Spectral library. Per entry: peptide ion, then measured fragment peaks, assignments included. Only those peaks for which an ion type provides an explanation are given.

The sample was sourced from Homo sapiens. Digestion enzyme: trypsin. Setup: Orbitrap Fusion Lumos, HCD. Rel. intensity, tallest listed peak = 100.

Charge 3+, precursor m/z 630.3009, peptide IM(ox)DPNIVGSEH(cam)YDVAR
[171.112] 6 <internal-VA>
[175.118] 14 <y1>
[197.127] 11 <b2-CH4SO>
[212.101] 13 <internal-PN>
[213.086] 7 <internal-DP>
[261.125] 32 <b2>
[263.068] 21 <internal-M(ox)D>
[312.153] 7 <b3-CH4SO>
[325.186] 15 <internal-PNI>
[327.128] 14 <internal-DPN>
[345.222] 10 <y3>
[376.152] 32 <b3>
[440.212] 16 <internal-DPNI>
[505.248] 9 <y13+++>
[545.747] 15 <y9++>
[587.251] 7 <b5>
[595.281] 22 <y10++>
[608.966] 20 <parent-CH4SO+++>
[609.299] 24 <parent-CH4SO+++ M+1>
[623.312] 11 <y5>
[651.823] 11 <y11++>
[700.329] 6 <b6>
[708.844] 17 <y12++>
[748.857] 7 <y13-NH3++>
[757.369] 100 <y13++>
[806.370] 8 <y14-NH3++>
[814.882] 66 <y14++>
[815.384] 72 <y14++ M+1>
[817.392] 15 <y6>
[888.398] 20 <y15++>
[888.902] 26 <y15++ M+1>
[946.431] 6 <y7>
[1033.474] 22 <y8>
[1090.486] 56 <y9>
[1189.553] 54 <y10>
[1302.633] 6 <y11>
ID confidence: 90%

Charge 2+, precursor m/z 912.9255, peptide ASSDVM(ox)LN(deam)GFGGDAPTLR
[175.118] 11 <y1>
[361.134] 18 <b4>
[432.208] 18 <a5>
[460.202] 13 <b5>
[486.303] 37 <y4>
[557.340] 36 <y5>
[589.225] 15 <b6-H2O>
[607.238] 18 <b6>
[656.322] 14 <b7-CH4SO>
[729.386] 15 <y7>
[786.409] 67 <y8>
[835.347] 10 <b8>
[880.925] 29 <parent-CH4SO++>
[933.477] 26 <y9>
[990.497] 66 <y10>
[1105.525] 100 <y11>
[1218.605] 72 <y12>
[1301.649] 21 <y13-CH4SO>
[1321.534] 9 <b14-H2O>
[1365.645] 47 <y13>
ID confidence: 99%